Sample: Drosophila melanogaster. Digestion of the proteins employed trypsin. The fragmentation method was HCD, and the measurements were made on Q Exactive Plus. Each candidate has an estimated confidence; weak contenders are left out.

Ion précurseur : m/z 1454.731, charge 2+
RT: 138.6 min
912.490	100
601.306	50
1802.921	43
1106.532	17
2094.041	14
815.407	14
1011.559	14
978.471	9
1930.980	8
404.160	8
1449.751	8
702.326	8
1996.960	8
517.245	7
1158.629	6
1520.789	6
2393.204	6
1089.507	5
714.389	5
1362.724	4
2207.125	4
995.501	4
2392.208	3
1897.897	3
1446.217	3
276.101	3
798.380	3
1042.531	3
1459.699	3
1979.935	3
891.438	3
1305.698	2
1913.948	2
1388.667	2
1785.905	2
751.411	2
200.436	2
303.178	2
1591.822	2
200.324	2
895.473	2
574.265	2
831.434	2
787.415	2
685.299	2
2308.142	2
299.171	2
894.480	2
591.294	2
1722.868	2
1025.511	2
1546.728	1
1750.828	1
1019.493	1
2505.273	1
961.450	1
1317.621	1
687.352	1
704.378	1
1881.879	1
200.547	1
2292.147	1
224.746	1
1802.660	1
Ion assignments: {"303.18": "y2", "601.31": "y5", "714.39": "y6", "912.49": "y8", "1011.56": "y9", "1158.63": "y10", "1305.70": "y11", "1362.72": "y12", "1449.75": "y13", "1520.79": "y14", "1591.82": "y15", "1802.92": "y17", "1930.98": "y18", "2207.13": "y20", "2392.21": "y22", "2505.27": "y23", "276.10": "b2", "404.16": "b3", "517.25": "b4", "574.27": "b5", "702.33": "b6", "815.41": "b7", "978.47": "b8", "1106.53": "b9", "1317.62": "b11", "1388.67": "b12", "1459.70": "b13", "1546.73": "b14", "1750.83": "b16", "1897.90": "b17", "1996.96": "b18", "2308.14": "b21", "894.48": "y8-H2O", "787.42": "y15-H2O^2", "1785.91": "y17-NH3", "1913.95": "y18-NH3", "685.30": "b6-NH3", "751.41": "b7-CH4SO", "798.38": "b7-NH3", "961.45": "b8-NH3", "1042.53": "b9-CH4SO", "1089.51": "b9-NH3", "1979.94": "b18-NH3", "1446.22": "prec-NH3^2", "299.17": "QLG internal", "2393.20": "y22+i"}
Best candidate: M(ox)QQLGQIYQPNAASGFFVPTLPSNQR
Posterior probability: 99%
Formula: C129H198N36O39S | Theoretical neutral mass: 2907.4338 Da